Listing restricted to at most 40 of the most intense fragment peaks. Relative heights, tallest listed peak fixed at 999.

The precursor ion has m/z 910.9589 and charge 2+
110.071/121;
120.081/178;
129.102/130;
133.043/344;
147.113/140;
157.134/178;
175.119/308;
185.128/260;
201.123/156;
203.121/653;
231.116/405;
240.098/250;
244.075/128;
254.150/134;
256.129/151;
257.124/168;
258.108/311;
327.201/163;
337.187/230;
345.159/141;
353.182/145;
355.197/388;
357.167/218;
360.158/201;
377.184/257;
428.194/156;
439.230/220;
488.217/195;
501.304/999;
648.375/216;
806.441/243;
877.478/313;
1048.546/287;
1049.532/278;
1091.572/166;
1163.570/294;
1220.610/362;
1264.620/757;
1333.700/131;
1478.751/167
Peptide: MVEQIEDVASAFPSAVK
Estimated confidence: high
Chemical formula: C80H129N19O27S | Precursor mass error: +0.4 ppm | Share of listed intensity explained: 49% | Cleavages seen: 10 of 16 | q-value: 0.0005 | Neutral mass: 1819.903 Da | Residues the ladder does not order: M1-V2, D7-V8, S10-A11, P13-V16
Fragment ions:
110.071/121 <?>;
120.081/178 <immonium F>;
129.102/130 <y1-H2O>;
133.043/344 <?>;
147.113/140 <y1>;
157.134/178 <?>;
175.119/308 <?>;
185.128/260 <?>;
201.123/156 <?>;
203.121/653 <a2>;
231.116/405 <b2>;
240.098/250 <?>;
244.075/128 <?>;
254.150/134 <?>;
256.129/151 <internal PSA>;
257.124/168 <?>;
258.108/311 <?>;
327.201/163 <?>;
337.187/230 <?>;
345.159/141 <?>;
353.182/145 <?>;
355.197/388 <internal PSAV>;
357.167/218 <?>;
360.158/201 <b3>;
377.184/257 <internal ASAF>;
428.194/156 <?>;
439.230/220 <?>;
488.217/195 <b4>;
501.304/999 <y5>;
648.375/216 <y6>;
806.441/243 <y8>;
877.478/313 <y9>;
1048.546/287 <?>;
1049.532/278 <?>;
1091.572/166 <y11>;
1163.570/294 <?>;
1220.610/362 <y12>;
1264.620/757 <?>;
1333.700/131 <y13>;
1478.751/167 <?>

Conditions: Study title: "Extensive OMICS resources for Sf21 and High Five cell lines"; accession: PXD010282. Organisms in this study: Spodoptera frugiperda and Trichoplusia ni. The sample: strain: Sf21; material: cells; extract: tryptic peptides, high pH reversed-phase prefractionated; method: MaxQuant Andromeda peak list, HCD FTMS. The digesting enzyme was trypsin. Processing: isotope clusters collapsed and converted to charge 1; other peaks left as measured.